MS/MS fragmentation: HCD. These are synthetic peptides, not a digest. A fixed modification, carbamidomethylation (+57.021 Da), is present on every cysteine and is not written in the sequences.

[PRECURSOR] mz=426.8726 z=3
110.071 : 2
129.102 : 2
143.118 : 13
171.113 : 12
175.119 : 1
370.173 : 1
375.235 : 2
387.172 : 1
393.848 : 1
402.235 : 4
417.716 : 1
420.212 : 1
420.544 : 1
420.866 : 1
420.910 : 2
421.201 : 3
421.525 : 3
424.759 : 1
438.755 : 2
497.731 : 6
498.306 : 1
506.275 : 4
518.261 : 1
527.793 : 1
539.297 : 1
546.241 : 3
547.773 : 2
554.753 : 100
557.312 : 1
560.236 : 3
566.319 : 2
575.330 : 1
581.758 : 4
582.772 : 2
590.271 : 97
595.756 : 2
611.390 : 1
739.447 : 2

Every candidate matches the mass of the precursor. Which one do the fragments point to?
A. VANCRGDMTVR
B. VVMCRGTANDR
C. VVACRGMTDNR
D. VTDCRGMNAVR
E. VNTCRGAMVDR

A, peptide VANCRGDMTVR. How many b and y ions match? 9 for A, 2 for B, 2 for C, 2 for D and 2 for E.

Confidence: 99%
Explained peaks: 143.118 (a2), 171.113 (b2), 175.119 (y1), 370.173 (y9+++), 375.235 (y3), 387.172 (b7++), 393.848 (y10+++), 417.716 (y7++), 420.866 (precursor-H2O+++), 421.201 (precursor-NH3+++), 497.731 (y8++), 506.275 (y4), 546.241 (y9-NH3++), 554.753 (y9++), 581.758 (y10-NH3++), 590.271 (y10++)
Probably co-isolated: VREIIQHPSAK [z=3] - 402.235 (y4), 498.306 (b4), 539.297 (y5), 611.390 (b5), 739.447 (b6)